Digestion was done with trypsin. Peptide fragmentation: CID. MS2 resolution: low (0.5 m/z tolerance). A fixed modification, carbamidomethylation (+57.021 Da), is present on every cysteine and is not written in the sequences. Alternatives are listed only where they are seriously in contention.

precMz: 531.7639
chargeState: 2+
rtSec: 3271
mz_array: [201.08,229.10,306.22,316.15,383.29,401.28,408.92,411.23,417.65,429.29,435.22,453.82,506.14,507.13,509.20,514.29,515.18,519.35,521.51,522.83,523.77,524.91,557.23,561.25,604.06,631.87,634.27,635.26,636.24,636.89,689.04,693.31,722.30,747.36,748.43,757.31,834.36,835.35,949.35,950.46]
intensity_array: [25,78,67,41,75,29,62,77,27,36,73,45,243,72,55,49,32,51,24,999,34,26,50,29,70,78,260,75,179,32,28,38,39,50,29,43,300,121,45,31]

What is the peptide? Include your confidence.
  IDSLQAEMR (99%)

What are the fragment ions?
522.83  precursor-H2O++
834.36  y7+
634.27  y5+
506.14  y4+
835.35  y7+ 13C
229.10  b2+
411.23  b4-H2O+
635.26  y5+ 13C
435.22  y3+
507.13  y4+ 13C
306.22  y2+
747.36  y6+
557.23  b5+
949.35  y8+
757.31  b7+
316.15  b3+
429.29  b4+
950.46  y8+ 13C
748.43  y6+ 13C
417.65  y7++
201.08  a2+

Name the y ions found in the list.
y2, y3, y4, y5, y6, y7 and y8.

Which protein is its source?
Formin-binding protein 1-like protein (A0A8W8KZG0), residues 412 to 420 (shared; other genes: 1).

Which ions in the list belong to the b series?
b2, b3, b4, b5 and b7.

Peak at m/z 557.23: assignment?
The peak at m/z 557.23 comes from b5+, that is, the first 5 residues (IDSLQ), charge 1+.